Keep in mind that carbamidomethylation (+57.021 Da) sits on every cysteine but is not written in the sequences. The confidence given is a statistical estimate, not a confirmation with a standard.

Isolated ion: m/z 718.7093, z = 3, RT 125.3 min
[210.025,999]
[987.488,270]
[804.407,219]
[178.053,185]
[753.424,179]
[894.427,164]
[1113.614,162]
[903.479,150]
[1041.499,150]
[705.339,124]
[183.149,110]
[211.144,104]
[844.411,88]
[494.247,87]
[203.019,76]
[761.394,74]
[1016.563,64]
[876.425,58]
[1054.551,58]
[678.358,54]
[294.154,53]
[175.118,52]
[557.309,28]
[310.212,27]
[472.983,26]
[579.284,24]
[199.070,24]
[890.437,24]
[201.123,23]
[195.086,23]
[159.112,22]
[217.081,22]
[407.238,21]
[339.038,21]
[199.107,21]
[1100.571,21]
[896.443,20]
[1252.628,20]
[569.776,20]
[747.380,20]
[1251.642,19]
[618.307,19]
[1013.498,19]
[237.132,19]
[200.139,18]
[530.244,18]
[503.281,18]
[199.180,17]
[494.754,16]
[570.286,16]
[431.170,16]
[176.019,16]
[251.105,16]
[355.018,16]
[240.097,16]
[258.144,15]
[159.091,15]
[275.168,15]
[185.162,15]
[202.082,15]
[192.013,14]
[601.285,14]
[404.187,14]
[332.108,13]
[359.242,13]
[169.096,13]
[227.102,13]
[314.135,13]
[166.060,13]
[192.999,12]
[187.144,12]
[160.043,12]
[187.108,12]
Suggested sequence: GHVIDGVSEFPLVVSDEVQK - 99%
Modifications: none
Formula: C96H152N24O32
Calculated monoisotopic mass: 2153.1004 Da
Mass error: +2.6 ppm
Share of listed intensity explained: 34%
Backbone bonds with an ion: 14 of 19
Observed mass: 2153.106 Da
Order not fixed by the main ion series: G1-H2, D5-G6, S8-E9, E17-V18, Q19-K20
Assigned peaks: 804.407 is y7 | 894.427 is b9 | 1113.614 is y10 | 903.479 is y8 | 1041.499 is b10 | 705.339 is y6 | 1016.563 is y9 | 876.425 is b9-H2O | 678.358 is b7 | 294.154 is b3 | 557.309 is y10++ | 310.212 is PLV internal | 579.284 is b6 | 195.086 is b2 | 407.238 is b4 | 569.776 is b11++ | 747.380 is b8-H2O | 1251.642 is b12 | 618.307 is y5 | 1013.498 is a10 | 503.281 is y4 | 258.144 is y2-NH3 | 275.168 is y2 | 601.285 is y5-NH3 | 332.108 is SDE internal

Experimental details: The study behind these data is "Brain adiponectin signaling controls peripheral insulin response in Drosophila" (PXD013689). The sample originates from Drosophila melanogaster. Sample conditions: material: whole larvae lysate; extract: anti-Myc immunoprecipitation. Proteins were subjected to digestion with trypsin. Recorded on Q Exactive.